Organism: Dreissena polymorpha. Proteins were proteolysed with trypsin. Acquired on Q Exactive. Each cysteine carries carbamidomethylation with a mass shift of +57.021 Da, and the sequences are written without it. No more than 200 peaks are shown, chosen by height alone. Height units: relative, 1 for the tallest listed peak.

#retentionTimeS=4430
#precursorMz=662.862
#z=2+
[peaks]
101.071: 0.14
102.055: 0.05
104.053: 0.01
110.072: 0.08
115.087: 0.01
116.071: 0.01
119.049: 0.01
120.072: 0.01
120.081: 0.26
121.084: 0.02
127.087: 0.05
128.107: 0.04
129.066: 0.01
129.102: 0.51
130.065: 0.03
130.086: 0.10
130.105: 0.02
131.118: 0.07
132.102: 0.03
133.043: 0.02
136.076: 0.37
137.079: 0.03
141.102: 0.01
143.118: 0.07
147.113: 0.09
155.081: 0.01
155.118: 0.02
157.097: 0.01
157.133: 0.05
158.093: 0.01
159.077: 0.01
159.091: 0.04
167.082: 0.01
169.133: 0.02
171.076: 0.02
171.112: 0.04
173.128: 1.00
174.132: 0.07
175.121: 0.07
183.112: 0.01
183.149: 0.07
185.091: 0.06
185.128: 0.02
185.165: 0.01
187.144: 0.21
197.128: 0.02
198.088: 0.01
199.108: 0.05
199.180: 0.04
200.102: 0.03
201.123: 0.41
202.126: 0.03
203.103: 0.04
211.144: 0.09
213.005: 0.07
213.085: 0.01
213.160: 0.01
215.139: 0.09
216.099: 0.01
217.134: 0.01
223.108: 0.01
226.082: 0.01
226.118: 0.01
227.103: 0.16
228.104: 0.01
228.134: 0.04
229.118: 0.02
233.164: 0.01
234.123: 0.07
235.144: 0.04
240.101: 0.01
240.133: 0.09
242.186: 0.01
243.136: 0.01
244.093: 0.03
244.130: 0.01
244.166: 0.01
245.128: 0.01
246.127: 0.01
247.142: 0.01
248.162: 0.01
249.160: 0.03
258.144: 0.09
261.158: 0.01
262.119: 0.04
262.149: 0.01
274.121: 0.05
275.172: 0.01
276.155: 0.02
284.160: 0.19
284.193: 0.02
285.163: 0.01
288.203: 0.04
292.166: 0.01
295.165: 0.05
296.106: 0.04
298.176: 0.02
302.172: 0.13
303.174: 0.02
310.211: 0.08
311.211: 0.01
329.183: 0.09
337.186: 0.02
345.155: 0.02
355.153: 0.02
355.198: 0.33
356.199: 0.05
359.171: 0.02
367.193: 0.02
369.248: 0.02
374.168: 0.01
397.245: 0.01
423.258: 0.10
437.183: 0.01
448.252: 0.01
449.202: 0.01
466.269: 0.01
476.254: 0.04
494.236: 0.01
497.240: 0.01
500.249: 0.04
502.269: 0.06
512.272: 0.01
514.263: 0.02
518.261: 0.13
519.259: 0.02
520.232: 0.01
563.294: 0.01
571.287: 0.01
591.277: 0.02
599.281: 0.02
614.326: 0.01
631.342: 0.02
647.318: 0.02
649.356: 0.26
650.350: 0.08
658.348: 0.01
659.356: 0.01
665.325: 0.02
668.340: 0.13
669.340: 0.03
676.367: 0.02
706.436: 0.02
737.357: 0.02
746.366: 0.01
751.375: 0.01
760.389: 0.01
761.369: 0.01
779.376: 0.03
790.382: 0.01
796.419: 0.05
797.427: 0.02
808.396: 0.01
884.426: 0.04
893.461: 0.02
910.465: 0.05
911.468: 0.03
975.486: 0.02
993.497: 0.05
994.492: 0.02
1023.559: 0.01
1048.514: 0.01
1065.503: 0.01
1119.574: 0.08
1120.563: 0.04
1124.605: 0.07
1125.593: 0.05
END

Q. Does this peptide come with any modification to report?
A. None to report.

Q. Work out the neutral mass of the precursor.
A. 1323.709 Da, where the mass equals 2 times (m/z − 1.00728).

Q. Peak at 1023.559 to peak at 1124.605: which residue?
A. The residue mass of threonine (T) is 101.048, which matches the gap of 101.046.

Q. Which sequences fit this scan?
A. TVTINFPEKYL 0.99

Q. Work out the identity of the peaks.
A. a(2) = 173.13 | b(2) = 201.12 | Y immonium = 136.08 | PEK internal = 355.20 | F immonium = 120.08 | y(5) = 649.36 | b(3)-H2O = 284.16 | b(3) = 302.17 | PEKY internal = 518.26 | y(3) = 423.26 | TIN internal = 329.18 | y(9) = 1124.61 | a(2) 13C = 174.13 | FPEK internal = 502.27 | y(6) = 796.42 | y(2) = 295.17 | y(7) = 910.47 | E immonium = 102.06 | PEK internal 13C = 356.20 | TINF internal = 476.25 | b(2) 13C = 202.13 | Y immonium 13C = 137.08 | y(7) 13C = 911.47 | y(1) = 132.10 | y(5)-H2O = 631.34 | NFP internal = 359.17 | b(6) = 676.37 | PEK-H2O internal = 337.19 | b(3) 13C = 303.17 | F immonium 13C = 121.08 | y(6) 13C = 797.43 | b(3)-H2O 13C = 285.16 | b(4)-H2O = 397.25 | b(6)-H2O = 658.35 | FPE internal = 374.17 | b(2)-H2O = 183.11 | y(8) = 1023.56 | b(6)-H2O 13C = 659.36

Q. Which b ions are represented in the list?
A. b2, b3 and b6.

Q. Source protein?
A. Aldehyde dehydrogenase domain-containing protein (DPMN_137935, A0A9D4G3L5), residues 187 to 197; the same sequence is also encoded elsewhere (other genes: 2).

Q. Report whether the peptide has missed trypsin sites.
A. 1 left uncut: after K9.